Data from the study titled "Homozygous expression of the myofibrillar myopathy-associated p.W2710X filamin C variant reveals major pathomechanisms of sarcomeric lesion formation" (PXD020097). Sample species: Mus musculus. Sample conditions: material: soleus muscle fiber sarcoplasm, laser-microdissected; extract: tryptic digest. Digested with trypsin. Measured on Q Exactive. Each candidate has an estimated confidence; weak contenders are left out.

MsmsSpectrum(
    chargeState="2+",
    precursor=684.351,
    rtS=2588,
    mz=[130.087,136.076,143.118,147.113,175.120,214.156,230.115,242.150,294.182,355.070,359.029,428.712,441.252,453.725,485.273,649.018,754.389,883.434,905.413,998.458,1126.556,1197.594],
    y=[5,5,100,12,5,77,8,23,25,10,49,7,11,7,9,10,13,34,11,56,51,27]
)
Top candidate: [Carbamidomethyl]-IAKDEGANAFFK
Confidence: 85%
Lower-ranked matches: none
Mods: carbamidomethylation on the N-terminus
Bond coverage: 9 of 11
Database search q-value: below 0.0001
From protein: ADP/ATP translocase 1 (Slc25a4, P48962)
Protein's organism: Mus musculus
Measured neutral mass: 1366.687 Da
Fragment matches:
147.113	y1
294.182	y2
441.252	y3
754.389	y7
883.434	y8
998.458	y9
1126.556	y10
1197.594	y11
242.150	b2
485.273	b4
428.712	b8++
130.087	y1-NH3
143.118	a1
214.156	a2